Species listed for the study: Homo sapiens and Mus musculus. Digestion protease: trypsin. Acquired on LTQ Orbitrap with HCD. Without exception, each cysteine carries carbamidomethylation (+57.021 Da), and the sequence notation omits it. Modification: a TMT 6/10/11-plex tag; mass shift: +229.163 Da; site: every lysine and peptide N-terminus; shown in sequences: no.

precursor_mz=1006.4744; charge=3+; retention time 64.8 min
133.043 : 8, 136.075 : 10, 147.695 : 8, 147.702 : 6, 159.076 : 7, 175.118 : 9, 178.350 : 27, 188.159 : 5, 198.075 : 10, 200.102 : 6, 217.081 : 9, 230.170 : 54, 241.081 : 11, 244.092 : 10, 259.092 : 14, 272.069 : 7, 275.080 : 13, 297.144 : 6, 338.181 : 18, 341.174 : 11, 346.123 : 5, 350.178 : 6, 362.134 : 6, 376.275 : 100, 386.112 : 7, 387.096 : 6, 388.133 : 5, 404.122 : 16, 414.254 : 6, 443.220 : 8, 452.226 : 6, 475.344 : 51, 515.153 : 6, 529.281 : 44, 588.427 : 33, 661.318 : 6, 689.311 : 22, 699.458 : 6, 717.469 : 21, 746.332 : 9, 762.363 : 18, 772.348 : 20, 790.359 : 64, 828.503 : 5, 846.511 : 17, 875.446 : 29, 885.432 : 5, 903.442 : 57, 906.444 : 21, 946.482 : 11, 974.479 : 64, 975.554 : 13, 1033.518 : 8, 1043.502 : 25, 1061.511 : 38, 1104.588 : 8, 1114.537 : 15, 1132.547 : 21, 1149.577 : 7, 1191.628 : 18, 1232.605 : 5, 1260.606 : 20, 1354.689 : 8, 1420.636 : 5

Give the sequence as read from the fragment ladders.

Precursor neutral mass is 3016.401 Da (m/z 1006.4744, charge state 3+).

Take water plus a proton (19.018) as the start and read the y series from the C-terminus:
y1 376.275: +357.257 = K(+229.16)
y2 475.344: +99.069 = V
y3 588.427: +113.083 = L/I
y4 717.469: +129.042 = E
y5 846.511: +129.042 = E
y6 975.554: +129.043 = E
y7 1104.588: +129.034 = E
y8 1191.628: +87.040 = S
y9 1354.689: +163.061 = Y
How far from the last y ion to MH+? 1662.72 = residues not identified by this step

b series (read from the N-terminus; start 1.007, a proton):
b2 414.254: +413.247 = a gap that could be P + S, after taking off the terminal +229.16
b3 529.281: +115.027 = D
b4 689.311: +160.030 = C(+57.02)
b5 790.359: +101.048 = T
b6 903.442: +113.083 = L/I
b7 974.479: +71.037 = A
b8 1061.511: +87.032 = S
b9 1132.547: +71.036 = A
b10 1260.606: +128.059 = Q
b11 1420.636: +160.030 = C(+57.02)

Given the precursor mass, the b ion at 1420.636 and the y ion at 1354.689 break bonds that are 243.09 apart: a gap that could be D + Q, or E + N, or G + W

Partial sequence: <gap 413.247>DCTLASAQC<gap 243.09>YSEEEELVK. I and L are not distinguished.

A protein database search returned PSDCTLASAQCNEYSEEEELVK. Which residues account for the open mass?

413.247 = [TMT6plex]-PS (calculated 413.248)
243.09 = NE (calculated 243.086)
Peptide mass: 3016.405 Da (calculated).

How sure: very high
Fragment annotation:
y1 376.275
y2 475.344
y3 588.427
y4 717.469
y5 846.511
y6 975.554
y7 1104.588
y8 1191.628
y9 1354.689
y17^2 1114.537
b2 414.254
b3 529.281
b4 689.311
b5 790.359
b6 903.442
b7 974.479
b8 1061.511
b9 1132.547
b10 1260.606
b11 1420.636
y4-H2O 699.458
y5-H2O 828.503
b5-H2O 772.348
b6-H2O 885.432
b8-H2O 1043.502
a4 661.318
a5 762.363
a6 875.446
a7 946.482
a8 1033.518
a10 1232.605
int(AS) 159.076
int(AQ) 200.102
int(SE) 217.081
int(EE-H2O) 241.081
int(NE) 244.092
int(EE) 259.092
int(CN) 275.080
int(SEE) 346.123
int(CNE-H2O) 386.112
int(EEE) 388.133
int(CNE) 404.122
immonium C(cam) 133.043
immonium Y 136.075
cleaved tag 230.170